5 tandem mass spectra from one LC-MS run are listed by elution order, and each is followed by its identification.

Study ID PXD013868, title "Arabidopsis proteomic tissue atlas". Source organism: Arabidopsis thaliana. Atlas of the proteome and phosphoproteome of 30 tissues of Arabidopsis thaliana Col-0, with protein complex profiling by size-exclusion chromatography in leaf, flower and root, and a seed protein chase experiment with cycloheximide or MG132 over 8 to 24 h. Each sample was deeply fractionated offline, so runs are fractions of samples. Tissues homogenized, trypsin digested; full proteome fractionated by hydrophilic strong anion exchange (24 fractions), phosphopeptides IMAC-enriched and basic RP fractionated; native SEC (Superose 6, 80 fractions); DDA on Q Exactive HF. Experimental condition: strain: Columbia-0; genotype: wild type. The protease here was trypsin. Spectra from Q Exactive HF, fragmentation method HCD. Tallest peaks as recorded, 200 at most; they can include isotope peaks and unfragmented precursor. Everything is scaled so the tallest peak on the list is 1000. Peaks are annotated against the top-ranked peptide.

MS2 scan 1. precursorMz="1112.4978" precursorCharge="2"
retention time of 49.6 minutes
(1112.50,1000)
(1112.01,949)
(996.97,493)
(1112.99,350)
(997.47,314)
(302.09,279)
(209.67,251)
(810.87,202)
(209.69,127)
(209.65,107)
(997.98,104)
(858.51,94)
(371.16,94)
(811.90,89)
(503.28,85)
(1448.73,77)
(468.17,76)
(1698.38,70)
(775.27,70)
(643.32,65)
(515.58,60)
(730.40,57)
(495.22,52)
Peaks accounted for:
* 503.28 = y4
* 730.40 = y6
* 858.51 = y7
* 1448.73 = y13
* 811.90 = y15++
* 996.97 = y19++
* 775.27 = b8
* 468.17 = b5-H2O
* 1112.01 = p++
* 371.16 = int DPSA
* 997.47 = y19++ isotope
* 997.98 = y19++ 2nd isotope
* 1112.50 = p++ isotope
Candidate: DDPSADSSSSTDAEKNINELK selected as M+1 (90%)

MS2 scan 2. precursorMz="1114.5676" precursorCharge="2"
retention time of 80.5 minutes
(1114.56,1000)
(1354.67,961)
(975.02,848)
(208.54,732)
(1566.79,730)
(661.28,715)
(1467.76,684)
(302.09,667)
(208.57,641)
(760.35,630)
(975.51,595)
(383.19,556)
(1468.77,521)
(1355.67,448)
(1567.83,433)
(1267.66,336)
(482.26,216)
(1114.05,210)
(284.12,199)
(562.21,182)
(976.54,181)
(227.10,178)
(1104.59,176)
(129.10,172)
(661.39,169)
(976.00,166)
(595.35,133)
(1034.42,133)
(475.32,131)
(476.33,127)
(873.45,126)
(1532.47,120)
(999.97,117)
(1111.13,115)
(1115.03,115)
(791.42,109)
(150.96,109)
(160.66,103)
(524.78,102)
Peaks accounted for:
* 475.32 = y4
* 661.39 = y6
* 976.54 = y9
* 1104.59 = y10
* 1267.66 = y11
* 1354.67 = y12
* 1467.76 = y13
* 975.02 = y18++
* 562.21 = b5
* 661.28 = b6
* 760.35 = b7
* 873.45 = b8
* 129.10 = y1-H2O
* 1114.05 = p++
* 227.10 = int PE
* 284.12 = int PEG
* 383.19 = int PEGV
* 595.35 = int PEGVVL
* 1114.56 = p++ isotope
* 1355.67 = y12 isotope
* 1468.77 = y13 isotope
Candidate: YDPEGVVLSYQSVEADSIKK selected as M+1 (99%)

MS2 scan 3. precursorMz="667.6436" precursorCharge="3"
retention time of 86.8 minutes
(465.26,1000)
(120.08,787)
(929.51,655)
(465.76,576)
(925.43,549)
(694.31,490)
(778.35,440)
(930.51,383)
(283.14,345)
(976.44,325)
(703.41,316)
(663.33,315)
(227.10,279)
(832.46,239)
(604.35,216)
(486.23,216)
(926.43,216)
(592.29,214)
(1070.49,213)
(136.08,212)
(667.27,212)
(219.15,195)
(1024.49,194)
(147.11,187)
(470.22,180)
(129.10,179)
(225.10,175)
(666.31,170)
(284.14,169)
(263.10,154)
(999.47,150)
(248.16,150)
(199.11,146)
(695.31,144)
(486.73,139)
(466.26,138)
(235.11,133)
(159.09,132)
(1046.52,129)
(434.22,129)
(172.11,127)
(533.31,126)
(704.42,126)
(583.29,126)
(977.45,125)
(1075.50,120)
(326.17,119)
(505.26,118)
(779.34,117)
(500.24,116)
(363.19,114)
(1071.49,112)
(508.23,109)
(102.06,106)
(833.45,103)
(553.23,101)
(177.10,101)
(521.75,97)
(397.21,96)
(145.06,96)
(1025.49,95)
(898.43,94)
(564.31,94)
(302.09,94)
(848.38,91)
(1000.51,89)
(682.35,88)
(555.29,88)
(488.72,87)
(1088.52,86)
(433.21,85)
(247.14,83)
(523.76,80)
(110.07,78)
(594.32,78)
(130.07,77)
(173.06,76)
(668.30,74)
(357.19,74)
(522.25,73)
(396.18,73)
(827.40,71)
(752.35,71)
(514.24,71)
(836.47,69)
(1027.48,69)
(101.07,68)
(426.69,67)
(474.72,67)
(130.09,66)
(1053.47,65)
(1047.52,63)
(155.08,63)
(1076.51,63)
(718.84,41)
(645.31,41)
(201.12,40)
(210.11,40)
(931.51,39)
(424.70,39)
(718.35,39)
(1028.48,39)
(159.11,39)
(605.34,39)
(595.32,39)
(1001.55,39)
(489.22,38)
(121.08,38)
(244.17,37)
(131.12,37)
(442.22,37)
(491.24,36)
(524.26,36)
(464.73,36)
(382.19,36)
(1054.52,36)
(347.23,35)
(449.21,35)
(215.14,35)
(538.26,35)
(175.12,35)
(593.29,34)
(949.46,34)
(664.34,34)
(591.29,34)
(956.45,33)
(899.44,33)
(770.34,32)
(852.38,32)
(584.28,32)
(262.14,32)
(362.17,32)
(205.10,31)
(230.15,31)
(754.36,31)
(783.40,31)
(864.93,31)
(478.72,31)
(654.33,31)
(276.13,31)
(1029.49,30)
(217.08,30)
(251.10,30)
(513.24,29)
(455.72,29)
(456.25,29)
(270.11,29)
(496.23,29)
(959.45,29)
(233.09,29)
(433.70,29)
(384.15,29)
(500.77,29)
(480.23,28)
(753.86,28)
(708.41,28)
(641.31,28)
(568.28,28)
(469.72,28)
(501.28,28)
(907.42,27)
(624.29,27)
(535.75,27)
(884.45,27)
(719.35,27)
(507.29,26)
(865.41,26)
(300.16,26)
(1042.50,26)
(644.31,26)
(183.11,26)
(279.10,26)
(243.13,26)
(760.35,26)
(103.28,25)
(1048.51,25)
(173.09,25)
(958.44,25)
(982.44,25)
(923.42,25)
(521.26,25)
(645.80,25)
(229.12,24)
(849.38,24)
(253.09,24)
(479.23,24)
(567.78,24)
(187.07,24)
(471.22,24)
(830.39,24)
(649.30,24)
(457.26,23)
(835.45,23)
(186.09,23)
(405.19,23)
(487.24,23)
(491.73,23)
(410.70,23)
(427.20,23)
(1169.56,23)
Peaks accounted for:
* 147.11 = y1
* 262.14 = y2
* 363.19 = y3
* 434.22 = y4
* 505.26 = y5
* 592.29 = y6
* 663.33 = y7
* 778.35 = y8
* 925.43 = y9
* 1024.49 = y10
* 225.10 = b2
* 508.23 = b4
* 694.31 = b5
* 396.18 = b6++
* 848.38 = b7
* 424.70 = b7++
* 976.44 = b8
* 488.72 = b8++
* 1075.50 = b9
* 538.26 = b9++
* 129.10 = y1-H2O
* 130.09 = y1-NH3
* 173.09 = y3-H2O++
* 760.35 = y8-H2O
* 907.42 = y9-H2O
* 567.78 = y11-H2O++
* 958.44 = b8-H2O
* 480.23 = a4
* 666.31 = a5
* 1047.52 = a9
* 283.14 = int PGQ
* 362.17 = int VFD
* 433.21 = int VFDA
* 470.22 = int PWW
* 624.29 = int PWWPG
* 644.31 = int PGQVFD
* 752.35 = int PWWPGQ
* 101.07 = Imm-Q
* 110.07 = Imm-H
* 120.08 = Imm-F
* 159.09 = Imm-W
* 121.08 = Imm-F isotope
* 471.22 = int PWW isotope
* 489.22 = b8++ isotope
* 568.28 = y11-H2O++ isotope
* 593.29 = y6 isotope
* 645.31 = int PGQVFD isotope
* 695.31 = b5 isotope
* 849.38 = b7 isotope
* 926.43 = y9 isotope
* 977.45 = b8 isotope
* 1025.49 = y10 isotope
* 1048.51 = a9 isotope
Candidate: SHPWWPGQVFDASAATDK selected as M+1 (90%)

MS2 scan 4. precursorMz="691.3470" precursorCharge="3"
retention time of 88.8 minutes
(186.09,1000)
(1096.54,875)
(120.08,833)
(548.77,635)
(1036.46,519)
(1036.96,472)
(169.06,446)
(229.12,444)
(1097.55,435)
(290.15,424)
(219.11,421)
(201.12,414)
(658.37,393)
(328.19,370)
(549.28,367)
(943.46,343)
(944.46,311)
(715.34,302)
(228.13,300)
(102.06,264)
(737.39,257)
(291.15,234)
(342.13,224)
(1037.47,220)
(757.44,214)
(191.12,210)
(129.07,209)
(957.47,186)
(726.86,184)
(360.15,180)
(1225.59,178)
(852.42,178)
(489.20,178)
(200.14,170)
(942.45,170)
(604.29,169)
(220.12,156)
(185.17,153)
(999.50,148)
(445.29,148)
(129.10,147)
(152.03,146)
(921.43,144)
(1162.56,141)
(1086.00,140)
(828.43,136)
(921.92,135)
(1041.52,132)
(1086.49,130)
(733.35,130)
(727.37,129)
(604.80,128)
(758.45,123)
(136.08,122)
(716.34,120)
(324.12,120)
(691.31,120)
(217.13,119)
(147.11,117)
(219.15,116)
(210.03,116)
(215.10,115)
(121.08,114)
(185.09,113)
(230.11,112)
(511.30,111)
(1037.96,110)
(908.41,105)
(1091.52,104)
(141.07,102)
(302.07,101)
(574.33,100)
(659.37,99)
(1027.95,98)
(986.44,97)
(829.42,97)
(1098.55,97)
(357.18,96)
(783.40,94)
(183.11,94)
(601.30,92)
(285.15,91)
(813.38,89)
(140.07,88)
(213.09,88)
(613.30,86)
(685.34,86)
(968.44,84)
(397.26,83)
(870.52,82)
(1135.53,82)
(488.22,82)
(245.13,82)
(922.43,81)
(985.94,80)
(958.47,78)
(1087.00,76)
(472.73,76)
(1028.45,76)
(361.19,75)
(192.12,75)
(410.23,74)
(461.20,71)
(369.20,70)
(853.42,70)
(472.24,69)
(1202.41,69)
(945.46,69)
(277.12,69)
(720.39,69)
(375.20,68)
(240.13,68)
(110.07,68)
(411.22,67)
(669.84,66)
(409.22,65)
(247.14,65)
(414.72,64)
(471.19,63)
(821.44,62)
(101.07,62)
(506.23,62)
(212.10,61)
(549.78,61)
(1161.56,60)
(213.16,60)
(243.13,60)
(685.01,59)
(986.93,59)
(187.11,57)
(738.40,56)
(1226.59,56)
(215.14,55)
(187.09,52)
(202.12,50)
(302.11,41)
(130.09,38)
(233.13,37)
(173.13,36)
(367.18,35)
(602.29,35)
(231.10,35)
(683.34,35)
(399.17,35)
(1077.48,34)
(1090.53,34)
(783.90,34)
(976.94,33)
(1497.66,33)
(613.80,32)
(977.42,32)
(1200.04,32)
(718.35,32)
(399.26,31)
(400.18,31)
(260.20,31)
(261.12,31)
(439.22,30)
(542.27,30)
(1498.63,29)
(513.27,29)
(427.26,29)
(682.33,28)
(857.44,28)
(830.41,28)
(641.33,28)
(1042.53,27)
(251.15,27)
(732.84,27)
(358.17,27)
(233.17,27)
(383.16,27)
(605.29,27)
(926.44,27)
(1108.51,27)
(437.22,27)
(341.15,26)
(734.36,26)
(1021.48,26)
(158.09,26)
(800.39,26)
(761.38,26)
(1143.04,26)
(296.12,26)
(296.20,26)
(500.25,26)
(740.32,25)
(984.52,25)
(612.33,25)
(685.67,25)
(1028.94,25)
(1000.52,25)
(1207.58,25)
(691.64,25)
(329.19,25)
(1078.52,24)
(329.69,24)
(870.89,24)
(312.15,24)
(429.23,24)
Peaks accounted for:
* 147.11 = y1
* 445.29 = y4
* 574.33 = y5
* 737.39 = y6
* 369.20 = y6++
* 852.42 = y7
* 999.50 = y8
* 500.25 = y8++
* 1096.54 = y9
* 548.77 = y9++
* 1225.59 = y10
* 613.30 = y10++
* 669.84 = y11++
* 726.86 = y12++
* 783.40 = y13++
* 230.11 = b2
* 506.23 = b4
* 733.35 = b6
* 129.10 = y1-H2O
* 130.09 = y1-NH3
* 1207.58 = y10-H2O
* 604.29 = y10-H2O++
* 718.35 = y12-NH3++
* 212.10 = b2-H2O
* 213.09 = b2-NH3
* 341.15 = b3-H2O
* 342.13 = b3-NH3
* 488.22 = b4-H2O
* 489.20 = b4-NH3
* 601.30 = b5-H2O
* 715.34 = b6-H2O
* 828.43 = b7-H2O
* 829.42 = b7-NH3
* 957.47 = b8-H2O
* 101.07 = a1
* 202.12 = a2
* 685.01 = p-H2O+++
* 685.34 = p-NH3+++
* 357.18 = int NIE
* 360.15 = int PFD
* 375.20 = int FLN
* 102.06 = Imm-E
* 120.08 = Imm-F
* 136.08 = Imm-Y
* 121.08 = Imm-F isotope
* 549.28 = y9++ isotope
* 549.78 = y9++ 2nd isotope
* 604.80 = y10-H2O++ isotope
* 613.80 = y10++ isotope
* 685.67 = p-NH3+++ isotope
* 716.34 = b6-H2O isotope
* 734.36 = b6 isotope
* 738.40 = y6 isotope
* 783.90 = y13++ isotope
* 853.42 = y7 isotope
* 958.47 = b8-H2O isotope
* 1097.55 = y9 isotope
* 1098.55 = y9 2nd isotope
* 1226.59 = y10 isotope
Candidate: QTEFLNIEPFDYEAARK selected as M+1 (99%)

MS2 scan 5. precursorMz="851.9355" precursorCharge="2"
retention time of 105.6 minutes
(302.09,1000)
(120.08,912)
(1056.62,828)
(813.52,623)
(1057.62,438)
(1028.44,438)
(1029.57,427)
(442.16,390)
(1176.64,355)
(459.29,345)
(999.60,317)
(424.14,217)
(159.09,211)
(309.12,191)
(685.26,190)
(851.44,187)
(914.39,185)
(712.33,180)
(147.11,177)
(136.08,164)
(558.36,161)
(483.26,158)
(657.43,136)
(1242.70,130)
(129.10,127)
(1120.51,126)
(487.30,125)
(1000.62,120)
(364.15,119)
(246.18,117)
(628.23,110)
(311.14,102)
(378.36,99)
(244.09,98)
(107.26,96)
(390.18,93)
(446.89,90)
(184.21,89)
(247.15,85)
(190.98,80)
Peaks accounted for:
* 147.11 = y1
* 246.18 = y2
* 459.29 = y4
* 558.36 = y5
* 657.43 = y6
* 813.52 = y8
* 999.60 = y9
* 1056.62 = y10
* 1242.70 = y11
* 244.09 = b3
* 129.10 = y1-H2O
* 442.16 = b5-H2O
* 628.23 = b6-H2O
* 685.26 = b7-H2O
* 159.09 = Imm-W
* 1057.62 = y10 isotope
Candidate: EGGTDWGWGVVVNVVK selected as M+1 (99%)